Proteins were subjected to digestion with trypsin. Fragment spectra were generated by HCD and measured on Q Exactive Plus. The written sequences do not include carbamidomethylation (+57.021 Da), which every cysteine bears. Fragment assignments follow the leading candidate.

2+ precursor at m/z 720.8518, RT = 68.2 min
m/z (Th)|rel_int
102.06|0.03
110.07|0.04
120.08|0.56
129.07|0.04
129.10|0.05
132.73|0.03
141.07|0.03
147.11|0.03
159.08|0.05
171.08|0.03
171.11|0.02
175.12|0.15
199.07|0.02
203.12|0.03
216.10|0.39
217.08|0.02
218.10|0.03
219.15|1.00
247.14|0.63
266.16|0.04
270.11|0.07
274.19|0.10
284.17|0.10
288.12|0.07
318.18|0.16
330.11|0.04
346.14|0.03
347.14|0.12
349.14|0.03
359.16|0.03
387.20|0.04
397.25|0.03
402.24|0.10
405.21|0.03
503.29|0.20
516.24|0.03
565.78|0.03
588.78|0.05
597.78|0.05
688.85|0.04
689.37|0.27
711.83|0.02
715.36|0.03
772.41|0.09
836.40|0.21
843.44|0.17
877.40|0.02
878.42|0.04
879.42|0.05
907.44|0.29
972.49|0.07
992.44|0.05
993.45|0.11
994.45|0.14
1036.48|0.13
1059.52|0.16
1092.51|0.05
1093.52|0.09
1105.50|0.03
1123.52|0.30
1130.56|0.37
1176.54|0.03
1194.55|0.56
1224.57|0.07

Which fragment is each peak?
{"imm(E)": 102.06, "imm(F)": 120.08, "int. AS-H2O": 141.07, "int. AS": 159.08, "int. VA": 171.11, "y1": 175.12, "int. SE-H2O": 199.07, "int. SE": 217.08, "a2": 219.15, "b2": 247.14, "int. ASE-H2O": 270.11, "y2": 274.19, "int. ASE": 288.12, "b3": 318.18, "int. ASEA": 359.16, "b4-H2O": 387.20, "y3": 402.24, "b4": 405.21, "y4": 503.29, "b5-H2O": 516.24, "y10-CH4SO 2+": 565.78, "y10-H2O 2+": 588.78, "y10 2+": 597.78, "parent-CH4SO 2+": 688.85, "y5": 689.37, "y6-CH4SO": 772.41, "y6": 836.40, "y7-CH4SO": 843.44, "y7": 907.44, "y8-CH4SO": 972.49, "y8": 1036.48, "y9-CH4SO": 1059.52, "y9-H2O": 1105.50, "y9": 1123.52, "y10-CH4SO": 1130.56, "y10-H2O": 1176.54, "y10": 1194.55}

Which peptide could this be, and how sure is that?
FVASEAM[Oxidation]WTQVR
Certainty: very high, 99%